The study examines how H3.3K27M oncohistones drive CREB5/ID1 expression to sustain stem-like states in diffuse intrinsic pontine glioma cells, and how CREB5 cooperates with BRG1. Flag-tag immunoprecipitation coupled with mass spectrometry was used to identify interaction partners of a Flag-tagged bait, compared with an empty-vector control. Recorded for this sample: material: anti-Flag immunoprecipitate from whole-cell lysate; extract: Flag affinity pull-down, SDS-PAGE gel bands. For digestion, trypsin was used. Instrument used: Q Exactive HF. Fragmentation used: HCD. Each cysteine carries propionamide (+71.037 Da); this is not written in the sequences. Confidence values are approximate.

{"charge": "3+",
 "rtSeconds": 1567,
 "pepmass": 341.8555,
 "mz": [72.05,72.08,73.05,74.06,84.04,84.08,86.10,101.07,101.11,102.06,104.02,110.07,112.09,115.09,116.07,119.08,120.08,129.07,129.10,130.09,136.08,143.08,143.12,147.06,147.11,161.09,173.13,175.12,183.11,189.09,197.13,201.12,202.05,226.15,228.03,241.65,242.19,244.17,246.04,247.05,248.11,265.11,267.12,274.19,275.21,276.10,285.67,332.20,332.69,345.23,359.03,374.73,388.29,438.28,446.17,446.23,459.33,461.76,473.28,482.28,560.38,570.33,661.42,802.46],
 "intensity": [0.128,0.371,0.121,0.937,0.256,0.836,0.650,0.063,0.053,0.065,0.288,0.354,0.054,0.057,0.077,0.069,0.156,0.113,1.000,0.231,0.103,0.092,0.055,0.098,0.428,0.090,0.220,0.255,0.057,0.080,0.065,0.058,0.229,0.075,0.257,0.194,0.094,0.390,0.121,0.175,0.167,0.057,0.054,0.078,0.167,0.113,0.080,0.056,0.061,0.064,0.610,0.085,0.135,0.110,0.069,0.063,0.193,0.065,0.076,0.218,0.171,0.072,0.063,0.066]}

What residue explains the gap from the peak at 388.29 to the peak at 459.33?
Between the peaks lies a gap of 71.04, matching alanine (A), for which the residue mass is 71.04.

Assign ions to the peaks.
* 74.06 = y(1)++
* 84.08 = K-NH3 immonium
* 86.10 = L/I immonium
* 101.11 = K immonium
* 129.10 = y(1)-H2O
* 130.09 = y(1)-NH3
* 147.11 = y(1)
* 248.11 = a(2)
* 275.21 = y(2)
* 276.10 = b(2)
* 374.73 = y(7)++
* 388.29 = y(3)
* 446.17 = b(4)-H2O
* 459.33 = y(4)
* 461.76 = y(8)++
* 560.38 = y(5)
* 661.42 = y(6)

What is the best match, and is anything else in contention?
TCSTTALKK
ID confidence: 99%